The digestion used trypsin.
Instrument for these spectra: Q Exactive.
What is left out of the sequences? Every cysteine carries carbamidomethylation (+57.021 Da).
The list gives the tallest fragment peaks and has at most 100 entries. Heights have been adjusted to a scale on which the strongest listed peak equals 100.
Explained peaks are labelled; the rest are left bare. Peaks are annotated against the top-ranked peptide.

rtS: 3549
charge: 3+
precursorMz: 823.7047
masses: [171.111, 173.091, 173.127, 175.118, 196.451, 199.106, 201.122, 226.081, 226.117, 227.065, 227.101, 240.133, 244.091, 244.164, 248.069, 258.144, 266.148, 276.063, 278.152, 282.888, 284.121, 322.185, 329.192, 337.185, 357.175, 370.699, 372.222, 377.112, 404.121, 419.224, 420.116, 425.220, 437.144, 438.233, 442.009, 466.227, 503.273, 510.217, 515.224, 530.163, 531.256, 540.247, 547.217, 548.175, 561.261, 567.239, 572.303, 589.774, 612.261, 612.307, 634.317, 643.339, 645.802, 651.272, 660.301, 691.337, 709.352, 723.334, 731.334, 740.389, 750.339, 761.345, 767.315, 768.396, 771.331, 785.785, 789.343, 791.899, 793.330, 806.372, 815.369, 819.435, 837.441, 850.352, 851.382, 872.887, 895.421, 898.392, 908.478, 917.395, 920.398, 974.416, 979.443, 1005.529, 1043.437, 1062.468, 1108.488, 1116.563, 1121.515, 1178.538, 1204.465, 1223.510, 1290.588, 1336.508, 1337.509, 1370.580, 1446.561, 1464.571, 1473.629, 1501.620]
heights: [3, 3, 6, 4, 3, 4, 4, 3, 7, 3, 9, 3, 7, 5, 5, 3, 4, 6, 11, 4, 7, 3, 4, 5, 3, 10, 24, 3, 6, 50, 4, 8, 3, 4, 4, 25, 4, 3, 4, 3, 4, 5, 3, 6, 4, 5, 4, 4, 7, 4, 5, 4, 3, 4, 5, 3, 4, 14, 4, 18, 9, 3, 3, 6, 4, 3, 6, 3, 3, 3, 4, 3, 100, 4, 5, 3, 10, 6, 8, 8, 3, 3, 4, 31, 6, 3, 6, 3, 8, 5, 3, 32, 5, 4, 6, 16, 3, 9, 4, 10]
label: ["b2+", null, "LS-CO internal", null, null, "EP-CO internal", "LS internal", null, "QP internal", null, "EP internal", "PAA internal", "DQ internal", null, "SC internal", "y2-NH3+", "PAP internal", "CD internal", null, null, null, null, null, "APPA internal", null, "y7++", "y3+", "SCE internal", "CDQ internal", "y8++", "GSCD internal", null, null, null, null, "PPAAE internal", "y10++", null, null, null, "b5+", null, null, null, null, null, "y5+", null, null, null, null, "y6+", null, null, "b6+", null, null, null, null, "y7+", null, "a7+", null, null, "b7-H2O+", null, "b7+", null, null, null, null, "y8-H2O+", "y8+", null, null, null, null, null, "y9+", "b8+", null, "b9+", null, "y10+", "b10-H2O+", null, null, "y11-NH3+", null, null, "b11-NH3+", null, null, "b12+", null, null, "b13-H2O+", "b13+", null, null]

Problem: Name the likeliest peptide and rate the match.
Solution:
#1 LGLSCEEQGSCDQPAPPAAEPQK - 99%